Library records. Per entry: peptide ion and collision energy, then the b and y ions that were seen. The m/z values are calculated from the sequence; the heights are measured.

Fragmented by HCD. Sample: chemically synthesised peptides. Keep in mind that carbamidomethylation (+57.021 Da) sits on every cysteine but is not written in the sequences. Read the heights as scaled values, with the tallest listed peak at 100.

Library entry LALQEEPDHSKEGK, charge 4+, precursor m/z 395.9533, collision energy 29
* 147.113	21% = y1
* 185.128	48% = b2
* 204.134	37% = y2
* 274.656	2% = y5 2+
* 298.213	15% = b3
* 299.819	9% = y8 3+
* 333.177	10% = y3
* 343.185	22% = y6 2+
* 400.698	16% = y7 2+
* 426.271	10% = b4
* 449.225	100% = y8 2+
* 461.272	7% = y4
* 548.304	21% = y5
* 555.314	10% = b5
* 578.267	6% = y10 2+
* 685.363	22% = y6
* 800.390	16% = y7
* 897.442	7% = y8

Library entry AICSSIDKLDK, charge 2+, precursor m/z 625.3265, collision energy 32
* 147.113	15% = y1
* 185.128	30% = b2
* 262.140	16% = y2
* 345.159	20% = b3
* 375.224	9% = y3
* 409.735	1% = y7 2+
* 432.191	2% = b4
* 453.251	1% = y8 2+
* 494.760	1% = b9 2+
* 503.319	20% = y4
* 519.223	2% = b5
* 533.266	100% = y9 2+
* 552.274	1% = b10 2+
* 589.808	14% = y10 2+
* 618.346	17% = y5
* 632.307	1% = b6
* 731.430	12% = y6
* 747.334	2% = b7
* 818.462	29% = y7
* 875.429	1% = b8
* 905.494	52% = y8
* 988.513	4% = b9
* 1065.525	72% = y9
* 1103.540	6% = b10
* 1178.609	1% = y10

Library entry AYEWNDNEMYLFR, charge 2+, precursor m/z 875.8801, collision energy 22
* 175.119	32% = y1
* 235.108	60% = b2
* 322.187	84% = y2
* 364.150	71% = b3
* 435.271	79% = y3
* 550.230	30% = b4
* 598.335	49% = y4
* 664.273	14% = b5
* 694.309	57% = y10 2+
* 729.375	45% = y5
* 758.830	71% = y11 2+
* 779.299	13% = b6
* 840.362	13% = y12 2+
* 858.418	30% = y6
* 893.342	2% = b7
* 972.461	38% = y7
* 1022.385	12% = b8
* 1087.488	54% = y8
* 1153.426	8% = b9
* 1201.531	100% = y9
* 1316.489	14% = b10
* 1387.610	56% = y10
* 1429.573	10% = b11
* 1516.653	14% = y11
* 1576.641	3% = b12

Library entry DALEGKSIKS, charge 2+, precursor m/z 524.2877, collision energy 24
* 106.050	11% = y1
* 187.071	58% = b2
* 234.145	34% = y2
* 300.155	76% = b3
* 347.229	3% = y3
* 374.714	10% = y7 2+
* 429.198	34% = b4
* 431.256	100% = y8 2+
* 434.261	12% = y4
* 466.774	51% = y9 2+
* 471.766	47% = b9 2+
* 562.356	5% = y5
* 614.314	4% = b6
* 619.377	59% = y6
* 701.346	7% = b7
* 748.420	59% = y7
* 814.430	45% = b8
* 861.504	19% = y8